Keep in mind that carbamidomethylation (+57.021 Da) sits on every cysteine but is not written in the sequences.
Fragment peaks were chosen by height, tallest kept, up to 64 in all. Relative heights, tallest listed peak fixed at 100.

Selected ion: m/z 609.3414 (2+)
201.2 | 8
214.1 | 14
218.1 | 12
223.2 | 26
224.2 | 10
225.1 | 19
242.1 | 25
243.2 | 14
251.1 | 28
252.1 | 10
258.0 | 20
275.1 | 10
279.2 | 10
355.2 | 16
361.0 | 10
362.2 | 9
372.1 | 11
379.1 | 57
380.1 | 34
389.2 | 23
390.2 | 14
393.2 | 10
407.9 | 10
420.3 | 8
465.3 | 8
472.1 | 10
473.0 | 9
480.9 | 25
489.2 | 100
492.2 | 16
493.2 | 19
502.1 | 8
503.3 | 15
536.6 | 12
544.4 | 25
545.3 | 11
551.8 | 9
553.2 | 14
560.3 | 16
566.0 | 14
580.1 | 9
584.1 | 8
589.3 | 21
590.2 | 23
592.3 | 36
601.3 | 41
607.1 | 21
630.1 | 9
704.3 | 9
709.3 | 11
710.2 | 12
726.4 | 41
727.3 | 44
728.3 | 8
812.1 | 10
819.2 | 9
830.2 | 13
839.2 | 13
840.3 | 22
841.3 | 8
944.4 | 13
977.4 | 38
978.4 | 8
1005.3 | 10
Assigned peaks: a2 (214.1) | b2-NH3 (225.1) | b2 (242.1) | y2 (275.1) | y3-NH3 (372.1) | b3 (379.1) | y3 (389.2) | y7²⁺ (420.3) | y8²⁺ (489.2) | b4 (492.2) | y5 (589.3) | y6-NH3 (709.3) | y6 (726.4)
Proposed sequence: LQHIHSINQK
Assignment confidence: 0.99
Molecular formula: C53H88N18O15; Calculated mass: 1216.6677 Da; Precursor error: +0.5 ppm; Explained intensity: 31%; Backbone bonds with an ion: 6 of 9; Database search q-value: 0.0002; Order not fixed by the main ion series: L1-Q2, S6-I7, Q9-K10

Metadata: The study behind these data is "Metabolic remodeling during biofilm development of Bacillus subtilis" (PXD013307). Organism(s): Bacillus subtilis subsp. subtilis NCIB 3610 = ATCC 6051 = DSM 10. Sample conditions: strain: NCIB 3610; material: pellicle biofilm cells; time: 28 h. Enzymatic digestion was performed using trypsin. Fragmentation: HCD. Fragments were measured at unit resolution, so match them within 0.5 m/z.